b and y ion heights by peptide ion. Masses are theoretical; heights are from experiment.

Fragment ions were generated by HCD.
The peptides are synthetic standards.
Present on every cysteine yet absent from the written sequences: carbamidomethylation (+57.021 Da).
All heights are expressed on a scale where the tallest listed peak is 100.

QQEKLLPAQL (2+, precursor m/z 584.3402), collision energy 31
Peak: 132.102 / 16 <y1>
Peak: 257.124 / 13 <b2>
Peak: 260.160 / 40 <y2>
Peak: 314.177 / 7 <b5^2>
Peak: 331.198 / 8 <y3>
Peak: 386.167 / 5 <b3>
Peak: 428.250 / 100 <y4>
Peak: 454.764 / 17 <b8^2>
Peak: 518.793 / 13 <b9^2>
Peak: 541.334 / 7 <y5>
Peak: 627.346 / 8 <b5>
Peak: 740.430 / 37 <b6>
Peak: 908.520 / 17 <b8>
Peak: 911.556 / 14 <y8>

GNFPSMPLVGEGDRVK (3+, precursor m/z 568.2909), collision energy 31
Peak: 147.113 / 6 <y1>
Peak: 172.072 / 51 <b2>
Peak: 319.140 / 9 <b3>
Peak: 380.701 / 5 <y7^2>
Peak: 402.282 / 7 <y3>
Peak: 430.235 / 1 <y8^2>
Peak: 517.309 / 4 <y4>
Peak: 535.304 / 51 <y10^2>
Peak: 574.331 / 9 <y5>
Peak: 600.824 / 17 <y11^2>
Peak: 644.340 / 21 <y12^2>
Peak: 692.866 / 100 <y13^2>
Peak: 703.373 / 5 <y6>
Peak: 760.395 / 40 <y7>
Peak: 766.401 / 11 <y14^2>
Peak: 859.463 / 17 <y8>
Peak: 972.547 / 5 <y9>
Peak: 1069.600 / 45 <y10>
Peak: 1200.641 / 2 <y11>
Peak: 1287.673 / 2 <y12>

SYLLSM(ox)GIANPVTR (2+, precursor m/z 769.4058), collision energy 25
Peak: 175.119 / 8 <y1>
Peak: 251.103 / 51 <b2>
Peak: 276.167 / 13 <y2>
Peak: 364.187 / 96 <b3>
Peak: 375.235 / 1 <y3>
Peak: 472.288 / 66 <y4>
Peak: 477.271 / 20 <b4>
Peak: 487.758 / 6 <y9^2>
Peak: 531.274 / 17 <y10^2>
Peak: 564.303 / 9 <b5>
Peak: 586.331 / 40 <y5>
Peak: 587.816 / 25 <y11^2>
Peak: 644.358 / 34 <y12^2>
Peak: 657.368 / 82 <y6>
Peak: 711.338 / 7 <b6>
Peak: 725.890 / 2 <y13^2>
Peak: 768.360 / 9 <b7>
Peak: 770.452 / 15 <y7>
Peak: 827.473 / 71 <y8>
Peak: 881.444 / 12 <b8>
Peak: 952.481 / 7 <b9>
Peak: 974.509 / 34 <y9>
Peak: 1061.541 / 100 <y10>
Peak: 1066.524 / 10 <b10>
Peak: 1174.625 / 33 <y11>
Peak: 1262.645 / 4 <b12>
Peak: 1287.709 / 7 <y12>
Peak: 1363.693 / 1 <b13>

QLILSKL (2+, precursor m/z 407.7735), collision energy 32
Peak: 132.102 / 46 <y1>
Peak: 242.150 / 19 <b2>
Peak: 260.197 / 67 <y2>
Peak: 342.226 / 24 <b6^2>
Peak: 347.229 / 100 <y3>
Peak: 355.234 / 9 <b3>
Peak: 460.313 / 82 <y4>
Peak: 573.397 / 32 <y5>
Peak: 686.481 / 3 <y6>